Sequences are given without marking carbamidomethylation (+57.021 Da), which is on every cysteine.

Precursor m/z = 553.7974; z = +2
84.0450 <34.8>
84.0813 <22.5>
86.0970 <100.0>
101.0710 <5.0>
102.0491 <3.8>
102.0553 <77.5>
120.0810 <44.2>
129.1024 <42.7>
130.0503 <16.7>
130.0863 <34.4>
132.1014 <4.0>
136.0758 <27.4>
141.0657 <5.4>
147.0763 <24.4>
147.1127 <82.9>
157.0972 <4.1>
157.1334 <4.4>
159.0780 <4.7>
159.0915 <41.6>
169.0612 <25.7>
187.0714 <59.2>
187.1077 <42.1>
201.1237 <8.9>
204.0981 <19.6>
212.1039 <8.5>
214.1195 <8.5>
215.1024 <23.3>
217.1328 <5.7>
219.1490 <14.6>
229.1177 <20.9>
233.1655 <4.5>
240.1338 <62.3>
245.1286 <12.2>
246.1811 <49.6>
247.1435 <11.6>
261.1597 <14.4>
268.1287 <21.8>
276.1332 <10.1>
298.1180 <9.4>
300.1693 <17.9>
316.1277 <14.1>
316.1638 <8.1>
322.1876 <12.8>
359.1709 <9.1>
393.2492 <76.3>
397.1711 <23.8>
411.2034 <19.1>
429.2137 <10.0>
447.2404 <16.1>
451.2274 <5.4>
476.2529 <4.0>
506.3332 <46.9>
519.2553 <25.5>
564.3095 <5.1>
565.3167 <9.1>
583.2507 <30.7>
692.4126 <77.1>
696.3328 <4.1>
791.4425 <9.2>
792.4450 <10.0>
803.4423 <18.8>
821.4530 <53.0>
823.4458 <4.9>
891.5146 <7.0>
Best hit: EGVEWLFVK
Posterior probability: 0.99
Molecular formula: C54H79N11O14 | Explained intensity: 74% | Cleavages seen: 7 of 8 | Protein: 5'-nucleotidase (NEMVEDRAFT_v1g243427, A7S7S9) | Residues: 168-176 | Taxon: Nematostella vectensis | Neutral mass: 1105.580 Da
Ion assignments: E-H2O immonium (84.05) | K-NH3 immonium (84.08) | L/I immonium (86.10) | a1 (102.06) | F immonium (120.08) | y1-H2O (129.10) | y1-NH3 (130.09) | y1 (147.11) | internal-GV (157.10) | a2 (159.08) | W immonium (159.09) | b2-H2O (169.06) | b2 (187.07) | internal-VE-CO (201.12) | internal-FV-CO (219.15) | internal-VE (229.12) | internal-LF-CO (233.17) | y2 (246.18) | internal-FV (247.14) | internal-LF (261.16) | b3-H2O (268.13) | internal-EW-H2O (298.12) | internal-WL (300.17) | internal-EW (316.13) | y3 (393.25) | b4-H2O (397.17) | internal-EWL-H2O (411.20) | internal-EWL (429.21) | internal-WLF (447.24) | y4 (506.33) | b5-H2O (583.25) | y5 (692.41) | b6-H2O (696.33) | y6-H2O (803.44) | y6 (821.45)

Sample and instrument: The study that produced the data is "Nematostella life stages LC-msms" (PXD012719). The sample is from Nematostella vectensis. Proteolysis was carried out with trypsin. Which instrument? Q Exactive. Charge deconvolution was applied to those fragments whose charge was readable.